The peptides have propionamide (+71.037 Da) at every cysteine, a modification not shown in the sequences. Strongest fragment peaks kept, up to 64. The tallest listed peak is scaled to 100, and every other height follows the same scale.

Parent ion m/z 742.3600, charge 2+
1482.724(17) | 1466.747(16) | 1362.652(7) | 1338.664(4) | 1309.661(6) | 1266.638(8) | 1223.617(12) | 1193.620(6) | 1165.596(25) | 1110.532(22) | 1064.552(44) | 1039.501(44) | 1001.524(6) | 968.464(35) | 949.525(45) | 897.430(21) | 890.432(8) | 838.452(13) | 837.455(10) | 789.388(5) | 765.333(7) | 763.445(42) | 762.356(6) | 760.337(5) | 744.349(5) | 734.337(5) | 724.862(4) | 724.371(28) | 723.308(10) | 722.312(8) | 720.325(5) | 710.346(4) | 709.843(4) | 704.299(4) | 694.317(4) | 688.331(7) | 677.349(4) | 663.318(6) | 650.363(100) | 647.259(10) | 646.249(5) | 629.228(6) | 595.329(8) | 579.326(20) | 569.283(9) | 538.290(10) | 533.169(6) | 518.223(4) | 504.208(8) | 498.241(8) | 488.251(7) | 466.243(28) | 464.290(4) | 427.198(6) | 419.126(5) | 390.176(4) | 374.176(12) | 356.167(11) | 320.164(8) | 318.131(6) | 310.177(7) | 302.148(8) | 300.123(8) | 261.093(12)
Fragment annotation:
464.290: y4
595.329: y5
897.430: y7
968.464: y8
1039.501: y9
1110.532: y10
1223.617: y11
261.093: b2
374.176: b3
356.167: b3-H2O
427.198: b4-H2O
498.241: b5-H2O
569.283: b6-H2O
Putative IDs: {"EMLAAACQMFLGK": "high, 99%"}
Mods: only the fixed ones
Calculated mass: 1482.7033 Da
Precursor error: +1.4 ppm
Share of listed intensity explained: 24%
Bonds covered: 7 of 12
Taxon: Homo sapiens

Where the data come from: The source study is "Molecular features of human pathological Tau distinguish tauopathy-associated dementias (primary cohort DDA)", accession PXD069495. Species: Homo sapiens. Recorded for this sample: material: cerebral cortex; clinical group: chronic traumatic encephalopathy; extract: sarkosyl-insoluble fraction. Protein cleavage by trypsin. MS used: timsTOF Pro.